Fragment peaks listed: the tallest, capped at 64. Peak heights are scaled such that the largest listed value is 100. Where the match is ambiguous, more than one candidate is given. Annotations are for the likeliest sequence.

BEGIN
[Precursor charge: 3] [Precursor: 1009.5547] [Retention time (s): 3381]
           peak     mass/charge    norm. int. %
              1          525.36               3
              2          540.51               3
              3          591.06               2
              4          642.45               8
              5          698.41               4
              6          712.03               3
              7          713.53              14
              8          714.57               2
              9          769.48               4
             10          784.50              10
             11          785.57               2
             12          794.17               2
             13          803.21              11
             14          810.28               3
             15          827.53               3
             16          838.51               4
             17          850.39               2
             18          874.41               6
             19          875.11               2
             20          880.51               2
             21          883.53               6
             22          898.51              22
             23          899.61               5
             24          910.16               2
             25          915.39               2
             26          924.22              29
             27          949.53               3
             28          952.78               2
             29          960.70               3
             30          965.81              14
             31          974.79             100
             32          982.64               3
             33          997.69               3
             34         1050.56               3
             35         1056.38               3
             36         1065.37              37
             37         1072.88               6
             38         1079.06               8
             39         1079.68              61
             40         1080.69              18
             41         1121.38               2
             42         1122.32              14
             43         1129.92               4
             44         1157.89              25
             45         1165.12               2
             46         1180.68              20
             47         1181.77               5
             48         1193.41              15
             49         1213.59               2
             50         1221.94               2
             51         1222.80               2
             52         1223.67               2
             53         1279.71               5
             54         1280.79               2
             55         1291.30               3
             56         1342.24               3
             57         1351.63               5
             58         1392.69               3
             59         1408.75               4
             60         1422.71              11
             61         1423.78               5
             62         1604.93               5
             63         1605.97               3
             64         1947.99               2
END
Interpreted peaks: 642.45 [y6] | 713.53 [y7 +A] | 784.50 [y8 +A] | 883.53 [y9 +V] | 982.64 [y10 +V] | 1079.68 [y11 +P] | 540.51 [y11^2+] | 1180.68 [y12 +T] | 591.06 [y12^2+] | 1279.71 [y13 +V] | 1408.75 [y14 +E] | 1604.93 [y16 +PV] | 803.21 [y16^2+] | 838.51 [y17^2+ +A] | 952.78 [y19^2+ +VE] | 1065.37 [y21^2+ +PQ] | 1129.92 [y22^2+ +E] | 1221.94 [y24^2+ +LA] | 698.41 [b6] | 769.48 [b7 +A] | 898.51 [b8 +E] | 1351.63 [b12] | 1422.71 [b13 +A] | 712.03 [b13^2+] | 874.41 [b16^2+ +PVE] | 924.22 [b17^2+ +V] | 1947.99 [b18 +T] | 974.79 [b18^2+] | 1122.32 [b21^2+ +PVV] | 1157.89 [b22^2+ +A] | 1193.41 [b23^2+ +A] | 1291.30 [b25^2+ +PV] | 880.51 [b8-H2O] | 965.81 [b18-H2O^2+] | 714.57 [y7 13C] | 785.57 [y8 13C] | 899.61 [b8 13C] | 1080.69 [y11 13C] | 1181.77 [y12 13C] | 1280.79 [y13 13C] | 1423.78 [b13 13C] | 1605.97 [y16 13C]
Sequence: AKQQELAEPQVEAPVEVTPVVAAPVTTPK
Assignment confidence: high, 99%
PTMs: none
Theoretical neutral mass: 3025.6336 Da
Mass error: +2.9 ppm
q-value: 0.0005
Observed mass: 3025.642 Da
Residues the ladder does not order: A1-E5, P9-Q10, V11-E12, P14-V15, P24-V25, T26-K29

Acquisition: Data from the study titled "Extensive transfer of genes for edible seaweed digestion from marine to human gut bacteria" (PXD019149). In terms of species, the sample is from Bacteroides thetaiotaomicron. Sample conditions: strain: 3731. Digest: trypsin. Fragmentation was carried out by CID, with LTQ Orbitrap Classic as the instrument. Fragment m/z values are accurate only to about 0.5.